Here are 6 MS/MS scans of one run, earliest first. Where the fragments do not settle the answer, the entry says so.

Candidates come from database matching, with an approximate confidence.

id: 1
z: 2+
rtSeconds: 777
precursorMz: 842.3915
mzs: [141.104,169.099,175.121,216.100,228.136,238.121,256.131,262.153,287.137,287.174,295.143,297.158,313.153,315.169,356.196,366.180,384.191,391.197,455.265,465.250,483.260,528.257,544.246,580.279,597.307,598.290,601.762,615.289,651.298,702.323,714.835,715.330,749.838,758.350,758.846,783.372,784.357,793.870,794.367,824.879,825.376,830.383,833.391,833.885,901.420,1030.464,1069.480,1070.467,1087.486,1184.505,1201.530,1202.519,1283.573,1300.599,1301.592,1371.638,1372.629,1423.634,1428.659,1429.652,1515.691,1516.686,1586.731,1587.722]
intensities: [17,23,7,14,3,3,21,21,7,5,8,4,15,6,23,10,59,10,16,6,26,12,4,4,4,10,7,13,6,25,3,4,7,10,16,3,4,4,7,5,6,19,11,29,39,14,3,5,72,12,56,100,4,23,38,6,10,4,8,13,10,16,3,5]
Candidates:
1) PASGAVNGEAQSSHESR 99%
Fragment annotation:
- a2, 141.104
- b2, 169.099
- y1, 175.121
- int QS, 216.100
- a3, 228.136
- b3-H2O, 238.121
- b3, 256.131
- y2, 262.153
- int AQS, 287.137
- b4-H2O, 295.143
- b4, 313.153
- int SGAV, 315.169
- a5, 356.196
- b5-H2O, 366.180
- b5, 384.191
- y3, 391.197
- a6, 455.265
- b6-H2O, 465.250
- b6, 483.260
- y4, 528.257
- y10 2+, 544.246
- b7-NH3, 580.279
- b7, 597.307
- y5, 615.289
- y6, 702.323
- y14 2+, 714.835
- y14 2+ M+1, 715.330
- y15-NH3 2+, 749.838
- y15 2+, 758.350
- y15 2+ M+1, 758.846
- b9, 783.372
- y16 2+, 793.870
- y16 2+ M+1, 794.367
- y7, 830.383
- prec-H2O 2+, 833.391
- prec-NH3 2+, 833.885
- y8, 901.420
- y9, 1030.464
- y10-NH3, 1070.467
- y10, 1087.486
- y11-NH3, 1184.505
- y11, 1201.530
- y12-NH3, 1283.573
- y12, 1300.599
- y13, 1371.638
- y14, 1428.659
- y14 M+1, 1429.652
- y15, 1515.691
- y15 M+1, 1516.686
- y16, 1586.731
- y16 M+1, 1587.722

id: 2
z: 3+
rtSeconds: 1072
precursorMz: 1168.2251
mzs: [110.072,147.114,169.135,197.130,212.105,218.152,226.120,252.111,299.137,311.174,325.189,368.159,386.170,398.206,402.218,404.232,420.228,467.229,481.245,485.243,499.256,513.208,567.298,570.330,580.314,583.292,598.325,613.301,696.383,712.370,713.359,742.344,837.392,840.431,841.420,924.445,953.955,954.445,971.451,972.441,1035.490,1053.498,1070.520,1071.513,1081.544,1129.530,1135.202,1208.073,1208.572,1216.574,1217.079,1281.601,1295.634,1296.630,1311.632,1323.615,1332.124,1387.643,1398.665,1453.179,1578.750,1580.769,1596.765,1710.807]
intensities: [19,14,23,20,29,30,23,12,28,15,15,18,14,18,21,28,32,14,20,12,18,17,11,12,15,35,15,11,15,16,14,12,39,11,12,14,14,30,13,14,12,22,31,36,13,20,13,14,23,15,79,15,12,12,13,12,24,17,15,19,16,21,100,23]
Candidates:
1) VPNSSLNQTEPQVSSSHNPTSTEEQQLYW[Oxidation]AK 70%
Fragment annotation:
- imm H, 110.072
- y1, 147.114
- a2, 169.135
- b2, 197.130
- int PN, 212.105
- y2, 218.152
- int PQ, 226.120
- int HN, 252.111
- int PNS, 299.137
- b3, 311.174
- int PQV, 325.189
- int EQQ-H2O, 368.159
- int EQQ, 386.170
- b4, 398.206
- y3-H2O, 402.218
- y3, 420.228
- b5-H2O, 467.229
- b5, 485.243
- int EQQL, 499.256
- a6, 570.330
- b6-H2O, 580.314
- y4, 583.292
- b6, 598.325
- int PNSSLN, 613.301
- y5, 696.383
- b7, 712.370
- b8, 840.431
- y15 2+, 924.445
- b18 2+, 953.955
- b10-NH3, 1053.498
- b10, 1070.520
- y8, 1081.544
- y30 3+, 1135.202
- y21-H2O 2+, 1208.073
- y21-NH3 2+, 1208.572
- y21 2+, 1217.079
- y22 2+, 1281.601
- b12, 1295.634
- b12 M+1, 1296.630
- y10, 1311.632
- y23-NH3 2+, 1323.615
- y23 2+, 1332.124
- y24-NH3 2+, 1387.643
- y11, 1398.665
- y25 2+, 1453.179
- y13-H2O, 1578.750
- y13, 1596.765
- y14, 1710.807

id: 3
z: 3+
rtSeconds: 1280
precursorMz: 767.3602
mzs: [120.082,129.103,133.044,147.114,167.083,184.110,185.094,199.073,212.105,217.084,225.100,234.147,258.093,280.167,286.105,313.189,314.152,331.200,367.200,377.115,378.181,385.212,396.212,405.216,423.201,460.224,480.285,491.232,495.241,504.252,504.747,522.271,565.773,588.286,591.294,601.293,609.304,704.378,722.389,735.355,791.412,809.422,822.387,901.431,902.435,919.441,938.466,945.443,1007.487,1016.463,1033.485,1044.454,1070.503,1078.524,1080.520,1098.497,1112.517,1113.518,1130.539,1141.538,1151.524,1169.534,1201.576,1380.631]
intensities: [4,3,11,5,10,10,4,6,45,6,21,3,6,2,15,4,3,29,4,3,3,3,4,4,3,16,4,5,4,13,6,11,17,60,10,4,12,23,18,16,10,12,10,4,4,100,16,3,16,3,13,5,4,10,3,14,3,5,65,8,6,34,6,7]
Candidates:
1) EFDRHSGSDRSSFSHYSGLK selected as M+1 80%
Fragment annotation:
- imm F, 120.082
- y1-H2O, 129.103
- y1, 147.114
- y7 2+, 396.212
- y9-H2O 2+, 504.252
- y9-NH3 2+, 504.747
- y6, 704.378
- y7, 791.412
- y8, 938.466
- y17-H2O 2+, 945.443
- y9-H2O, 1007.487
- y10, 1112.517
- y10 M+1, 1113.518
- b10-H2O, 1169.534

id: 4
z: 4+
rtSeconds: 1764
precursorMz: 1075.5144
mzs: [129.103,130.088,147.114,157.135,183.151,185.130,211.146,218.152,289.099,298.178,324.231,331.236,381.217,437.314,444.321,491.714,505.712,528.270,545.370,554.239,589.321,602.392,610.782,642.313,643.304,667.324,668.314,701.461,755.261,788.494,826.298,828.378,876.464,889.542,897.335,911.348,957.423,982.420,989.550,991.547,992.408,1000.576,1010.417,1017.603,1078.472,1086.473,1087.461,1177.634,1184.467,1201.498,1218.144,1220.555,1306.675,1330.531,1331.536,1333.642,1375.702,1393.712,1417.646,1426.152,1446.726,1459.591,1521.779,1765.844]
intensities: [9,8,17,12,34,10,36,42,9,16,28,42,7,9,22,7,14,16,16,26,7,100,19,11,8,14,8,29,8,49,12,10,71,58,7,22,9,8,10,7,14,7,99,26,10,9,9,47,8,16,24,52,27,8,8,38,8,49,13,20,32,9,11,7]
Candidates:
1) AIASC[Carbamidomethyl]TC[Carbamidomethyl]M[Oxidation]VPLLLPLSTENGEEEDEQSEC[Carbamidomethyl]QTSVGTLLAK selected as M+2 90%
2) AIASC[Carbamidomethyl]TC[Carbamidomethyl]M[Oxidation]VPLLLPLSTEN[Deamidated]GEEEDEQSEC[Carbamidomethyl]QTSVGTLLAK selected as M+1 5%
A deamidated peptide is hard to tell from a heavier isotope of the unmodified one.
Fragment annotation (top candidate):
- y1-H2O, 129.103
- y1-NH3, 130.088
- y1, 147.114
- a2, 157.135
- int PL-CO, 183.151
- b2, 185.130
- int PL, 211.146
- y2, 218.152
- int C[Carbamidomethyl]Q, 289.099
- int PLS, 298.178
- int PLL, 324.231
- y3, 331.236
- int PLLL, 437.314
- y4, 444.321
- int PLSTE, 528.270
- y5, 545.370
- y11 2+, 589.321
- y6, 602.392
- int PLSTEN, 642.313
- y7, 701.461
- y8, 788.494
- y9, 889.542
- b8, 911.348
- a9, 982.420
- b9-H2O, 992.408
- y10-NH3, 1000.576
- b9, 1010.417
- y10, 1017.603
- y11, 1177.634
- b11, 1220.555
- y12, 1306.675
- b12, 1333.642
- y13-H2O, 1375.702
- y13, 1393.712
- y26-NH3 2+, 1417.646
- y26 2+, 1426.152
- b13, 1446.726
- y14, 1521.779
- y16, 1765.844

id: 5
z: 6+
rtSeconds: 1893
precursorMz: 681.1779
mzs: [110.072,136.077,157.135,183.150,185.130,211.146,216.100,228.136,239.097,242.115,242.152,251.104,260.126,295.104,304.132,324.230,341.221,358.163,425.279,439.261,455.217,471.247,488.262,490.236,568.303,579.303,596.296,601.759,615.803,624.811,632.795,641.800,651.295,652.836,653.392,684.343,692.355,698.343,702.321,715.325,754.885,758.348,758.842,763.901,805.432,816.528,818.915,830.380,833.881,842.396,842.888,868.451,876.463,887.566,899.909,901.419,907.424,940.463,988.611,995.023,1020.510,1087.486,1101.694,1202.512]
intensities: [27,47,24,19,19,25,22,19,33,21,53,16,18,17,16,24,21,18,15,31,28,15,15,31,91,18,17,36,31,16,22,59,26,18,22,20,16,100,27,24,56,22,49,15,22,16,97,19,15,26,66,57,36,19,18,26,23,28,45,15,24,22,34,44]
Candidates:
1) QRLEEEHVTC[Carbamidomethyl]LLQVLASYINPASGAVN[Deamidated]GEAQSSHESR selected as M+1 90%
Fragment annotation:
- imm H, 110.072
- imm Y, 136.077
- int LA-CO, 157.135
- int LA, 185.130
- int QS, 216.100
- int QV, 228.136
- int LQ, 242.152
- int SY, 251.104
- int LQV, 341.221
- b14 3+, 579.303
- y11 2+, 601.759
- b10-H2O 2+, 632.795
- b10 2+, 641.800
- y12 2+, 651.295
- b11 2+, 698.343
- y6, 702.321
- y14 2+, 715.325
- b12 2+, 754.885
- y15 2+, 758.842
- b13 2+, 818.915
- y7, 830.380
- y17-H2O 2+, 833.881
- y17 2+, 842.888
- b14 2+, 868.451
- y18 2+, 899.909
- y8, 901.419
- b17-H2O 2+, 995.023
- y10, 1087.486
- y11, 1202.512

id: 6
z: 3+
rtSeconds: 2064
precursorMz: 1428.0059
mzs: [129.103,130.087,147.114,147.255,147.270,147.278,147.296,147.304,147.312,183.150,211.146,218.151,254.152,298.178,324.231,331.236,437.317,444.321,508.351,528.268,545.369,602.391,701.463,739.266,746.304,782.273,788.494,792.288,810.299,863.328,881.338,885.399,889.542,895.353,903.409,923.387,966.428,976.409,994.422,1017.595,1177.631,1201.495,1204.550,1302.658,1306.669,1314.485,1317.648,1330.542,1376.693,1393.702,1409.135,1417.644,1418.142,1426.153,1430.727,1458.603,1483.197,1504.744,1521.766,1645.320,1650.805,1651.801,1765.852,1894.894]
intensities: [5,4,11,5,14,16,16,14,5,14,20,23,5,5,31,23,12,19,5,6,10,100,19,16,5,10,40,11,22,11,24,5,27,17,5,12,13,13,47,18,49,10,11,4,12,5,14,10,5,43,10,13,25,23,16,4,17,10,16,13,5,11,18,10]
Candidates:
1) AIASC[Carbamidomethyl]TC[Carbamidomethyl]MVPLLLPLSTEN[Deamidated]GEEEDEQSEC[Carbamidomethyl]QTSVGTLLAK 70%
2) AIASC[Carbamidomethyl]TC[Carbamidomethyl]MVPLLLPLSTENGEEEDEQSEC[Carbamidomethyl]QTSVGTLLAK selected as M+1 15%
A deamidated peptide is hard to tell from a heavier isotope of the unmodified one.
Fragment annotation (top candidate):
- y1-H2O, 129.103
- y1-NH3, 130.087
- y1, 147.114
- int PL-CO, 183.150
- int PL, 211.146
- y2, 218.151
- int PLS, 298.178
- int PLL, 324.231
- y3, 331.236
- int PLLL, 437.317
- y4, 444.321
- int PLSTE, 528.268
- y5, 545.369
- y6, 602.391
- y7, 701.463
- b7-H2O, 746.304
- y8, 788.494
- y9, 889.542
- b8, 895.353
- a9, 966.428
- b9-H2O, 976.409
- b9, 994.422
- y10, 1017.595
- y11, 1177.631
- b11, 1204.550
- y12, 1306.669
- b12, 1317.648
- y13-NH3, 1376.693
- y13, 1393.702
- y26-H2O 2+, 1417.644
- y26-NH3 2+, 1418.142
- b13, 1430.727
- y27 2+, 1483.197
- y14-NH3, 1504.744
- y14, 1521.766
- y15, 1650.805
- y16, 1765.852
- y17, 1894.894

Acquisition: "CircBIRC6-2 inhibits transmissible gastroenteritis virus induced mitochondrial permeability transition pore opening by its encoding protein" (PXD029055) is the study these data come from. Sample source (organism): Sus scrofa domesticus. Sample details: strain: IPEC-J2; material: cells; genotype: overexpression of Flag-BIRC6-236aa; treatment: TGEV infection; dose: 1 MOI; time: 12 h after infection. Proteolytic enzyme: trypsin. Instrument and fragmentation method: Orbitrap Fusion Lumos, HCD.